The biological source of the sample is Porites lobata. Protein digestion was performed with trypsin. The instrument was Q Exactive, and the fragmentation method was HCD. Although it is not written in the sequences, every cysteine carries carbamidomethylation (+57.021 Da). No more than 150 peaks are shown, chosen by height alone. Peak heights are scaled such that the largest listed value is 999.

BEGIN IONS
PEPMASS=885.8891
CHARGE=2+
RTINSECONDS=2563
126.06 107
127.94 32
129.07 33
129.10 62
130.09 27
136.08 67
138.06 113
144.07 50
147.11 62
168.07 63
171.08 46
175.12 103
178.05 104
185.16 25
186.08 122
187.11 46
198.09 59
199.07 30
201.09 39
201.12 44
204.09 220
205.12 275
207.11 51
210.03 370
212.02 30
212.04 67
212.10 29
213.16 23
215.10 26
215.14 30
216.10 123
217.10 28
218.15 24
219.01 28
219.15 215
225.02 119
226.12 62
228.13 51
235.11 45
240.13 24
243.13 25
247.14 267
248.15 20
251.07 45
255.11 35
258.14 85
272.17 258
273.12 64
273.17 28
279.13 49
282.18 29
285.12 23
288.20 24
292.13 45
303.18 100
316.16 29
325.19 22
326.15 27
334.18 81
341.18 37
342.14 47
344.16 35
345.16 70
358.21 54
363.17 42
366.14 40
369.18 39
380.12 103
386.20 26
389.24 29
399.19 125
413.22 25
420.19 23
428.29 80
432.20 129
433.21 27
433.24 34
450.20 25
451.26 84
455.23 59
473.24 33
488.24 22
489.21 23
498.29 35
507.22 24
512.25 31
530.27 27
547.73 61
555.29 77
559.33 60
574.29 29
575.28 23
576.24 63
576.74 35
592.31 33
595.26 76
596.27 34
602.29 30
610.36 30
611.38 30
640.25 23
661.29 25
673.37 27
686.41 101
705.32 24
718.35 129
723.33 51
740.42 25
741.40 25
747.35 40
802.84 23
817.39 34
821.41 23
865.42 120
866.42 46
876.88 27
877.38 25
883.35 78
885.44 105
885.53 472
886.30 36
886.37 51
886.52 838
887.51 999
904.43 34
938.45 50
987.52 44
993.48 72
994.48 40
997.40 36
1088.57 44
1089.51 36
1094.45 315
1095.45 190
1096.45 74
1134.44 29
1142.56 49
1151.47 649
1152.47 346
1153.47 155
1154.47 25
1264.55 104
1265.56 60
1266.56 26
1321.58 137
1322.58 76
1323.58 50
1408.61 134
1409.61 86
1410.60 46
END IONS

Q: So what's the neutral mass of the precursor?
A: Applying (m/z − 1.00728) × 2 yields 1769.764 Da.

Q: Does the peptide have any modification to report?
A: Negative.

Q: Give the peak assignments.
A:
175.12: y1
272.17: y2
432.20: y3
595.26: y4
723.33: y5
883.35: y6
997.40: y7
1094.45: y8
547.73: y8^2
1151.47: y9
576.24: y9^2
1264.55: y10
1321.58: y11
661.29: y11^2
1408.61: y12
235.11: b2
363.17: b3
450.20: b4
507.22: b5
1134.44: y9-NH3
217.10: b2-H2O
345.16: b3-H2O
489.21: b5-H2O
602.29: b6-H2O
207.11: a2
876.88: parent-H2O^2
228.13: internal-GLG
240.13: internal-SGL-H2O
255.11: internal-QSG-H2O
258.14: internal-SGL
273.12: internal-QSG
325.19: internal-GLGP
386.20: internal-QSGL
136.08: Y immonium
273.17: y2 M+1
433.21: y3 M+1
576.74: y9^2 M+1
596.27: y4 M+1
877.38: parent-H2O^2 M+1
1095.45: y8 M+1
1096.45: y8 M+2
1152.47: y9 M+1
1153.47: y9 M+2
1154.47: y9 M+3
1265.56: y10 M+1
1266.56: y10 M+2
1322.58: y11 M+1
1323.58: y11 M+2
1409.61: y12 M+1
1410.60: y12 M+2

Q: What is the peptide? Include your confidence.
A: FSQSGLGPNCQYCPR (near certain)

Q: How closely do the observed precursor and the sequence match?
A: Calculated m/z: 885.8880; error: +1.3 ppm.